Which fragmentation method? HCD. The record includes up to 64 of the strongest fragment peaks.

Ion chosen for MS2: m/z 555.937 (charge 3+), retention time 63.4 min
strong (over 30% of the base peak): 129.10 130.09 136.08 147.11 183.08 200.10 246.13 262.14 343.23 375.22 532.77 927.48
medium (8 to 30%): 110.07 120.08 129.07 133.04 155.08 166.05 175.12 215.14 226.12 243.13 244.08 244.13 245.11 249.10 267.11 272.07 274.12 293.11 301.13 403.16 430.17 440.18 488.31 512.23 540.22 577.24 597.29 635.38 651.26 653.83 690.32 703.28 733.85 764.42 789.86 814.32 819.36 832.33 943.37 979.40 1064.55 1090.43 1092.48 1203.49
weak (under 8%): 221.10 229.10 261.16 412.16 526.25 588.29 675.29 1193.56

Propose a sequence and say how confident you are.
AQC(+57.02)LEHYEFLLDK
Probability correct: 0.99

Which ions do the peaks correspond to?
110.07	imm(H)
120.08	imm(F)
129.10	y1-H2O
130.09	y1-NH3
133.04	imm(C(cam))
136.08	imm(Y)
147.11	y1
183.08	b2-NH3
200.10	b2
215.14	int LE-CO
243.13	int LE
244.13	y2-H2O
245.11	y2-NH3
246.13	int C(+57.02)L-CO
249.10	int EH-H2O
261.16	int FL
262.14	y2
267.11	int EH
274.12	int C(+57.02)L
293.11	int YE
301.13	int HY
375.22	y3
403.16	int C(+57.02)LE
412.16	int EHY-H2O
430.17	int EHY
440.18	int YEF
488.31	y4
532.77	y8(2+)
540.22	int C(+57.02)LEH
577.24	int HYEF
588.29	y9-H2O(2+)
597.29	y9(2+)
635.38	y5
653.83	y10(2+)
733.85	y11(2+)
764.42	y6
927.48	y7
1064.55	y8

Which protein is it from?
Cell division cycle 5-like protein (CDC5L, Q99459), residues 94 to 106.